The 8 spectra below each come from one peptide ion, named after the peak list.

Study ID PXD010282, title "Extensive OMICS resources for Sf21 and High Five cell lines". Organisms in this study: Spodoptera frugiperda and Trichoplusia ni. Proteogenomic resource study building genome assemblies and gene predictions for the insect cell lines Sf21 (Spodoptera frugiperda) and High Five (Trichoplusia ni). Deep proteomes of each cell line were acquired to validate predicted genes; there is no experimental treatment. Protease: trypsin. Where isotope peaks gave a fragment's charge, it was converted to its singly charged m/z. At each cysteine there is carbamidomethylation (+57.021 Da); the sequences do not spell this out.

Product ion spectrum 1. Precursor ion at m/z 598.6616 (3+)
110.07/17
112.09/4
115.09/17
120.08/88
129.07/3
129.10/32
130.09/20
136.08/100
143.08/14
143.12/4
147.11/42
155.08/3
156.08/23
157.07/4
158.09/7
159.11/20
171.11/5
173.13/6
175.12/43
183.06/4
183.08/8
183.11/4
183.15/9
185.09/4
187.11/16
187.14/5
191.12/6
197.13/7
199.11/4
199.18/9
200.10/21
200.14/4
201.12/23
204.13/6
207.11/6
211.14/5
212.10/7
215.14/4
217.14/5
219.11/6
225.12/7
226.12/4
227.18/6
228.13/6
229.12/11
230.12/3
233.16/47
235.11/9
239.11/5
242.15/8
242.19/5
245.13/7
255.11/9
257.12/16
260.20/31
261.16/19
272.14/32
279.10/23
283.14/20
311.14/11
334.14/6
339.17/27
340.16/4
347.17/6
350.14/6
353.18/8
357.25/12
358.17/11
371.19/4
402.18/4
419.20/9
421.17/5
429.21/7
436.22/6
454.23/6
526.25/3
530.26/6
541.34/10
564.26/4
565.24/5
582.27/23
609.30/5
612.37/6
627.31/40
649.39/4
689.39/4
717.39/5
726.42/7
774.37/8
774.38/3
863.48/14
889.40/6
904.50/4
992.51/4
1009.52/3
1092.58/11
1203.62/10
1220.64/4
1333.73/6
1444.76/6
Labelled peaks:
| m/z | ion |
|---|---|
| 147.11 | y1 |
| 260.20 | y2 |
| 357.25 | y3 |
| 541.34 | y5 |
| 612.37 | y6 |
| 726.42 | y7 |
| 863.48 | y8 |
| 1092.58 | y10 |
| 1220.64 | y11 |
| 1333.73 | y12 |
| 261.16 | b2 |
| 129.10 | y1-H2O |
| 130.09 | y1-NH3 |
| 242.19 | y2-H2O |
| 1203.62 | y11-NH3 |
| 1444.76 | y13-NH3 |
| 233.16 | a2 |
| 347.17 | int FAQ |
| 353.18 | int APSP |
| 358.17 | int QTQ |
| 110.07 | immonium H |
| 120.08 | immonium F |
Best match: LFAQLQTQHNAPSPIK via the M+1 peak
P(correct): 0.99

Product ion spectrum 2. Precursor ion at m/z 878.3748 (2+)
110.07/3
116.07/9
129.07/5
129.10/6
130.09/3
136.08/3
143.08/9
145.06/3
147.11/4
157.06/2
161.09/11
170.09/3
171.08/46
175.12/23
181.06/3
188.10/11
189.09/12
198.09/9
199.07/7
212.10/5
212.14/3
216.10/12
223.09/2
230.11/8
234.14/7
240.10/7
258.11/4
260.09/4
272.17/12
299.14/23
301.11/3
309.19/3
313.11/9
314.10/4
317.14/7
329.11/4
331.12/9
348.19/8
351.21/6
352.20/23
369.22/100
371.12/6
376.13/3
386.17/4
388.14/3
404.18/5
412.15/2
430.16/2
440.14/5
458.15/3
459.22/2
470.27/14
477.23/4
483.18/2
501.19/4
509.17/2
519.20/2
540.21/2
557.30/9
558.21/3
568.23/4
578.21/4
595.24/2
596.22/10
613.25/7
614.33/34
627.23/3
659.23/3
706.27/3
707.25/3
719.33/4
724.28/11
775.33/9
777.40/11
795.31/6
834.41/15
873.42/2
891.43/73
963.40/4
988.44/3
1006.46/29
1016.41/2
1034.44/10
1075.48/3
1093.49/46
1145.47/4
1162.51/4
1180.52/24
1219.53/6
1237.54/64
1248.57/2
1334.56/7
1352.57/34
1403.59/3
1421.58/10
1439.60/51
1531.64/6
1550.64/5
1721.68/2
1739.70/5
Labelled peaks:
| m/z | ion |
|---|---|
| 175.12 | y1 |
| 272.17 | y2 |
| 369.22 | y3 |
| 470.27 | y4 |
| 557.30 | y5 |
| 614.33 | y6 |
| 834.41 | y8 |
| 891.43 | y9 |
| 1006.46 | y10 |
| 1093.49 | y11 |
| 1180.52 | y12 |
| 1237.54 | y13 |
| 1352.57 | y14 |
| 1439.60 | y15 |
| 189.09 | b2 |
| 317.14 | b3 |
| 404.18 | b4 |
| 519.20 | b5 |
| 351.21 | y3-H2O |
| 352.20 | y3-NH3 |
| 873.42 | y9-H2O |
| 988.44 | y10-H2O |
| 1075.48 | y11-H2O |
| 1162.51 | y12-H2O |
| 1219.53 | y13-H2O |
| 1334.56 | y14-H2O |
| 1421.58 | y15-H2O |
| 1550.64 | y16-NH3 |
| 775.33 | y16-H2O^2 |
| 171.08 | b2-H2O |
| 299.14 | b3-H2O |
| 386.17 | b4-H2O |
| 501.19 | b5-H2O |
| 558.21 | b6-H2O |
| 161.09 | a2 |
| 145.06 | int GS |
| 188.10 | int QS-CO |
| 198.09 | int QS-H2O |
| 212.10 | int TQ-H2O |
| 216.10 | int QS |
| 230.11 | int TQ |
| 260.09 | int SDG |
| 313.11 | int QSD-H2O |
| 331.12 | int QSD |
| 136.08 | immonium Y |
Best match: STQSDGSSDGGYGSTPPR
P(correct): 0.99
Specificity: one end was not made by the enzyme

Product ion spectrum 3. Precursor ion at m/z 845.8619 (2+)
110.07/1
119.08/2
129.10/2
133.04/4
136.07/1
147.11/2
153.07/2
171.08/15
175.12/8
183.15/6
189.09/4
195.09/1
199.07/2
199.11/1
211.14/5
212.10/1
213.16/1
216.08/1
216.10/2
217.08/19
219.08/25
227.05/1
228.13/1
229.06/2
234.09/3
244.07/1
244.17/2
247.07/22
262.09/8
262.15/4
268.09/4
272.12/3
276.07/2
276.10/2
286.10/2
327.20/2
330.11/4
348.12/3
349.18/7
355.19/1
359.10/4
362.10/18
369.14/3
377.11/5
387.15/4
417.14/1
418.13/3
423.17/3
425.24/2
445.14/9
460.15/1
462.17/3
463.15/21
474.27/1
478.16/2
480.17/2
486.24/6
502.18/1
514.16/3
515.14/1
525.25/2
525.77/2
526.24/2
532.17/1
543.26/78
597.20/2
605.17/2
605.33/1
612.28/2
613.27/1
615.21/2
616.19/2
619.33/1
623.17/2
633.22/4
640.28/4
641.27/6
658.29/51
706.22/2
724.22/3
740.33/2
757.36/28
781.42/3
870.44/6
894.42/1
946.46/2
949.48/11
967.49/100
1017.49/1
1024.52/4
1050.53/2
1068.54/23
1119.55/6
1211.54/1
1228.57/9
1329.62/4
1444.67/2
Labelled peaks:
| m/z | ion |
|---|---|
| 175.12 | y1 |
| 262.15 | y2 |
| 349.18 | y3 |
| 486.24 | y4 |
| 543.26 | y5 |
| 658.29 | y6 |
| 757.36 | y7 |
| 870.44 | y8 |
| 967.49 | y9 |
| 1068.54 | y10 |
| 1228.57 | y11 |
| 1329.62 | y12 |
| 247.07 | b2 |
| 362.10 | b3 |
| 463.15 | b4 |
| 724.22 | b6 |
| 525.25 | y5-H2O |
| 526.24 | y5-NH3 |
| 640.28 | y6-H2O |
| 641.27 | y6-NH3 |
| 740.33 | y7-NH3 |
| 949.48 | y9-H2O |
| 1050.53 | y10-H2O |
| 525.77 | y10-H2O^2 |
| 1211.54 | y11-NH3 |
| 229.06 | b2-H2O |
| 445.14 | b4-H2O |
| 605.17 | b5-H2O |
| 706.22 | b6-H2O |
| 219.08 | a2 |
| 183.15 | int PI-CO |
| 189.09 | int DT-CO |
| 195.09 | int GH |
| 199.07 | int DT-H2O |
| 199.11 | int TP |
| 211.14 | int PI |
| 213.16 | int IV |
| 217.08 | int DT |
| 234.09 | int TC-CO |
| 244.07 | int TC-H2O |
| 262.09 | int TC |
| 272.12 | int VN[Deamidated]G |
| 348.12 | int MDT |
| 359.10 | int DTC-H2O |
| 377.11 | int DTC |
| 425.24 | int PIVN[Deamidated] |
| 478.16 | int DTCT |
| 110.07 | immonium H |
| 133.04 | immonium C(cam) |
Best match: DMDTCTPIVN[Deamidated]GHSSR
P(correct): 0.99

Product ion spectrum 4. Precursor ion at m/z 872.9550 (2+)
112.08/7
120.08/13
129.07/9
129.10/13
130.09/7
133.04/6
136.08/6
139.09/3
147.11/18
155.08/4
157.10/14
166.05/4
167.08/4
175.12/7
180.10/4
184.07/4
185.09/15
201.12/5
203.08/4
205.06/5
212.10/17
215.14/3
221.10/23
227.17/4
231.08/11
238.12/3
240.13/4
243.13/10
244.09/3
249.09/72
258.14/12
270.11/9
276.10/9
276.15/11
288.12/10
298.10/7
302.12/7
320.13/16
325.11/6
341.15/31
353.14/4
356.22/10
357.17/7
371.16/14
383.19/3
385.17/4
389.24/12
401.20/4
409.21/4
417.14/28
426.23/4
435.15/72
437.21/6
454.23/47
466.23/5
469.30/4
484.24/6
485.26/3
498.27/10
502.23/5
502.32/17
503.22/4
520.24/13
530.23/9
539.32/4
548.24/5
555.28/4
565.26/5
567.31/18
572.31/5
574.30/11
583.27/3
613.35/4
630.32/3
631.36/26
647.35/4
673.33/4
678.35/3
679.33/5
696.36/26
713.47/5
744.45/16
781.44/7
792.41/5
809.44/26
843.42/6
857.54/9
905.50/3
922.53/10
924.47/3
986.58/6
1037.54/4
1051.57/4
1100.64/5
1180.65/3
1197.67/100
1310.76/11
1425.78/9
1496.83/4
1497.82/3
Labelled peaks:
| m/z | ion |
|---|---|
| 147.11 | y1 |
| 276.15 | y2 |
| 389.24 | y3 |
| 502.32 | y4 |
| 631.36 | y5 |
| 744.45 | y6 |
| 857.54 | y7 |
| 986.58 | y8 |
| 1197.67 | y10 |
| 1310.76 | y11 |
| 1425.78 | y12 |
| 249.09 | b2 |
| 320.13 | b3 |
| 435.15 | b4 |
| 548.24 | b5 |
| 129.10 | y1-H2O |
| 130.09 | y1-NH3 |
| 258.14 | y2-H2O |
| 613.35 | y5-H2O |
| 1180.65 | y10-NH3 |
| 185.09 | b2-CH4SO |
| 231.08 | b2-H2O |
| 302.12 | b3-H2O |
| 371.16 | b4-CH4SO |
| 417.14 | b4-H2O |
| 484.24 | b5-CH4SO |
| 530.23 | b5-H2O |
| 221.10 | a2 |
| 520.24 | a5 |
| 212.10 | int PN |
| 215.14 | int EL-CO |
| 227.17 | int LI |
| 243.13 | int EL |
| 244.09 | int NE |
| 270.11 | int TAD-H2O |
| 288.12 | int TAD |
| 341.15 | int PNE |
| 356.22 | int ELI |
| 401.20 | int TADL |
| 454.23 | int LPNE |
| 469.30 | int LIEL |
| 567.31 | int PNELI |
| 696.36 | int PNELIE |
Best match: M[Oxidation]TADLPNELIELLEK
P(correct): 0.99
Specificity: one end was not made by the enzyme

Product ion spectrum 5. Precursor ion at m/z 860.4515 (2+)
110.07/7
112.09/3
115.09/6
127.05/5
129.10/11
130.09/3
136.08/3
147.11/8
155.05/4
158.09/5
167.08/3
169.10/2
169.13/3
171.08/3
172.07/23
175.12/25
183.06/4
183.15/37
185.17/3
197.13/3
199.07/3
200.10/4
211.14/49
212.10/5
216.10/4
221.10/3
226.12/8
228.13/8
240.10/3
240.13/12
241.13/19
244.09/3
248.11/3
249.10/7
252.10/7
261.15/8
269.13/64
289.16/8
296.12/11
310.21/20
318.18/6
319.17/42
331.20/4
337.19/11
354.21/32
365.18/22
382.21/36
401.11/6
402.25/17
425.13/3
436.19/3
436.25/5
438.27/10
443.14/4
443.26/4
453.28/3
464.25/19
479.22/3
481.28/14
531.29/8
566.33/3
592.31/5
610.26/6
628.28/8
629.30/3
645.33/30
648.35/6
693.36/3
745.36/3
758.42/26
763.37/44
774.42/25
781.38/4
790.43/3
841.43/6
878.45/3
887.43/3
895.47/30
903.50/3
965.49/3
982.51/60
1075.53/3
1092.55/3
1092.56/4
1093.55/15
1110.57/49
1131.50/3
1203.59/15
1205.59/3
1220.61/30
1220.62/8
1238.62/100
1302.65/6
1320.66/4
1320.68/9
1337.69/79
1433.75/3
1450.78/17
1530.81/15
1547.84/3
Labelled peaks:
| m/z | ion |
|---|---|
| 175.12 | y1 |
| 289.16 | y2 |
| 402.25 | y3 |
| 531.29 | y4 |
| 645.33 | y5 |
| 758.42 | y6 |
| 895.47 | y7 |
| 982.51 | y8 |
| 1110.57 | y9 |
| 1238.62 | y10 |
| 1337.69 | y11 |
| 1450.78 | y12 |
| 1547.84 | y13 |
| 774.42 | y13^2 |
| 172.07 | b2 |
| 269.13 | b3 |
| 382.21 | b4 |
| 481.28 | b5 |
| 158.09 | y1-NH3 |
| 878.45 | y7-NH3 |
| 1092.56 | y9-H2O |
| 1093.55 | y9-NH3 |
| 1220.62 | y10-H2O |
| 1320.66 | y11-NH3 |
| 1433.75 | y12-NH3 |
| 1530.81 | y13-NH3 |
| 155.05 | b2-NH3 |
| 252.10 | b3-NH3 |
| 365.18 | b4-NH3 |
| 464.25 | b5-NH3 |
| 592.31 | b6-NH3 |
| 241.13 | a3 |
| 354.21 | a4 |
| 453.28 | a5 |
| 183.15 | int PL-CO |
| 211.14 | int PL |
| 212.10 | int NP |
| 216.10 | int QS |
| 228.13 | int VQ |
| 244.09 | int NE |
| 310.21 | int PLV |
| 438.27 | int PLVQ |
| 566.33 | int PLVQQ |
| 110.07 | immonium H |
| 112.09 | immonium R-NH3 |
Best match: GNPLVQQSHINELNR via the M+1 peak
P(correct): 0.99

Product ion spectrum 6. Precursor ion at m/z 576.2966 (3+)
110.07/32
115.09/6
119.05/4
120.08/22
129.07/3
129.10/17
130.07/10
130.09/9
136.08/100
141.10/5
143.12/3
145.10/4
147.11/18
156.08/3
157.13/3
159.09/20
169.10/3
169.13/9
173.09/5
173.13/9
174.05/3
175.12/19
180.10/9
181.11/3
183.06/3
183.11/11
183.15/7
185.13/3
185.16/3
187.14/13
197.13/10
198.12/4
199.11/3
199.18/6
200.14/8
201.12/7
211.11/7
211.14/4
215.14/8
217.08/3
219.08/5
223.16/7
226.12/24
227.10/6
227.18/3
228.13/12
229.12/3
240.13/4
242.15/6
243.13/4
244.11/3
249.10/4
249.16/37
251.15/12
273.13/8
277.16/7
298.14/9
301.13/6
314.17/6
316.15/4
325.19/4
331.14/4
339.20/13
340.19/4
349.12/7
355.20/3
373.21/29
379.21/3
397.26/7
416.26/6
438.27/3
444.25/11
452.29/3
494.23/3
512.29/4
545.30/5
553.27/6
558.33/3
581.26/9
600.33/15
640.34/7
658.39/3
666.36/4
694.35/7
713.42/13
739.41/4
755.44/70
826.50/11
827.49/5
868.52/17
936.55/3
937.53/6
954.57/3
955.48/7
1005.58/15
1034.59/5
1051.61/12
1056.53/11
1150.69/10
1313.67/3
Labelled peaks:
| m/z | ion |
|---|---|
| 147.11 | y1 |
| 397.26 | y3 |
| 512.29 | y4 |
| 640.34 | y5 |
| 739.41 | y6 |
| 955.48 | y8 |
| 1056.53 | y9 |
| 1313.67 | y12 |
| 228.13 | b2 |
| 129.10 | y1-H2O |
| 130.09 | y1-NH3 |
| 211.11 | b2-NH3 |
| 200.14 | a2 |
| 110.07 | immonium H |
| 159.09 | immonium W |
Best match: INWGSLTESVQN[Deamidated]HIK
P(correct): 0.95

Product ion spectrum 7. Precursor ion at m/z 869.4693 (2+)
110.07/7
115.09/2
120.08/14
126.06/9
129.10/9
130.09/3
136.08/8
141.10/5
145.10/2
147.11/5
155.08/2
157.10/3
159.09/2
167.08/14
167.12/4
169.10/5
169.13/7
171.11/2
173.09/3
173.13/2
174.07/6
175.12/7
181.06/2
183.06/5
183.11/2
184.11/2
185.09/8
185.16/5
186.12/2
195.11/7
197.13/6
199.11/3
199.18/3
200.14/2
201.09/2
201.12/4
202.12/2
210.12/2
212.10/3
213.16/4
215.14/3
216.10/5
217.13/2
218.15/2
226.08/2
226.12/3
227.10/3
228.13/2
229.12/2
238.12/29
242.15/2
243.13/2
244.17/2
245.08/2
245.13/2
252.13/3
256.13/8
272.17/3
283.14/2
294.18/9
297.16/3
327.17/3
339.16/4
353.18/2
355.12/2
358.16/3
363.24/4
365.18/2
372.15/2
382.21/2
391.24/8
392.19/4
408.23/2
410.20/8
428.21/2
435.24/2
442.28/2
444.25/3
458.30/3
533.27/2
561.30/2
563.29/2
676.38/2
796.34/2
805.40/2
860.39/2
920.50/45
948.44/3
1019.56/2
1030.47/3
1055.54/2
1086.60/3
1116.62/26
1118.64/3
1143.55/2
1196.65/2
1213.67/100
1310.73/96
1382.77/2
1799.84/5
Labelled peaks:
| m/z | ion |
|---|---|
| 175.12 | y1 |
| 272.17 | y2 |
| 435.24 | y3 |
| 563.29 | y4 |
| 676.38 | y5 |
| 920.50 | y7 |
| 1019.56 | y8 |
| 1116.62 | y9 |
| 1213.67 | y10 |
| 1310.73 | y11 |
| 173.09 | b2 |
| 428.21 | b5 |
| 1196.65 | y10-NH3 |
| 155.08 | b2-H2O |
| 252.13 | b3-H2O |
| 339.16 | b4-H2O |
| 410.20 | b5-H2O |
| 145.10 | a2 |
| 242.15 | a3 |
| 141.10 | int AP-CO |
| 157.10 | int PS-CO |
| 167.08 | int PS-H2O |
| 167.12 | int PP-CO |
| 169.10 | int AP |
| 169.13 | int PV-CO |
| 171.11 | int TP-CO |
| 185.09 | int PS |
| 195.11 | int PP |
| 197.13 | int PV |
| 199.11 | int TP |
| 217.13 | int PF-CO |
| 238.12 | int PSA-H2O |
| 245.13 | int PF |
| 256.13 | int PSA |
| 294.18 | int PPV |
| 353.18 | int PSAP |
| 391.24 | int PPPV |
| 120.08 | immonium F |
| 136.08 | immonium Y |
Best match: ATPSAPPPVPFLQYPR
P(correct): 0.99

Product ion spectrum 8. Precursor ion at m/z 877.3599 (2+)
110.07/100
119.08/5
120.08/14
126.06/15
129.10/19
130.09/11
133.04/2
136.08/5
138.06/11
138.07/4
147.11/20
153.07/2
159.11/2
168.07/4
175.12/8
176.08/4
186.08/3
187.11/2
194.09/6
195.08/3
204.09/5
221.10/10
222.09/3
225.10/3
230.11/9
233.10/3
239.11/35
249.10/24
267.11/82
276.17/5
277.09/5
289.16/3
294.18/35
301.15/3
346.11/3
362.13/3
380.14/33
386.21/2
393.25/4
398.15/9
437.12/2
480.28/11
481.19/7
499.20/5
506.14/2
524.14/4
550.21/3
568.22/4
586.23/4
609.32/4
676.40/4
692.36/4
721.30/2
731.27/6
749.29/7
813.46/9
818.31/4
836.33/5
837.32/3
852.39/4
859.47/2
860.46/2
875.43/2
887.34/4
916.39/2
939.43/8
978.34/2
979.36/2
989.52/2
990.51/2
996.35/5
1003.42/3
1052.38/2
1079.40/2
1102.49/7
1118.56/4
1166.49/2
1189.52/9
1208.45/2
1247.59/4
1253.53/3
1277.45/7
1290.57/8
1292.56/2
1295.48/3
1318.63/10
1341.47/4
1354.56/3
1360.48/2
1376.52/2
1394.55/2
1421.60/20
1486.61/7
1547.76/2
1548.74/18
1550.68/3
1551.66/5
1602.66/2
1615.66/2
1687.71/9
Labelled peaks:
| m/z | ion |
|---|---|
| 147.11 | y1 |
| 294.18 | y2 |
| 393.25 | y3 |
| 480.28 | y4 |
| 609.32 | y5 |
| 916.39 | y7 |
| 1003.42 | y8 |
| 1166.49 | y9 |
| 1253.53 | y10 |
| 1354.56 | y11 |
| 267.11 | b2 |
| 398.15 | b3 |
| 499.20 | b4 |
| 586.23 | b5 |
| 749.29 | b6 |
| 836.33 | b7 |
| 996.35 | b8 |
| 129.10 | y1-H2O |
| 130.09 | y1-NH3 |
| 276.17 | y2-H2O |
| 692.36 | y6-CH4SO |
| 852.39 | y7-CH4SO |
| 939.43 | y8-CH4SO |
| 1102.49 | y9-CH4SO |
| 1189.52 | y10-CH4SO |
| 1290.57 | y11-CH4SO |
| 1421.60 | y12-CH4SO |
| 249.10 | b2-H2O |
| 380.14 | b3-H2O |
| 481.19 | b4-H2O |
| 568.22 | b5-H2O |
| 731.27 | b6-H2O |
| 818.31 | b7-H2O |
| 978.34 | b8-H2O |
| 1079.40 | b9-CH4SO |
| 1295.48 | b11-CH4SO |
| 1341.47 | b11-H2O |
| 239.11 | a2 |
| 721.30 | a6 |
| 159.11 | int SV-CO |
| 187.11 | int SV |
| 233.10 | int MT |
| 277.09 | int M[Oxidation]E |
| 437.12 | int CM[Oxidation]E |
| 110.07 | immonium H |
| 120.08 | immonium F |
| 133.04 | immonium C(cam) |
| 136.08 | immonium Y |
Best match: HEMTSYSCM[Oxidation]ESVFK via the M+2 peak
P(correct): 0.99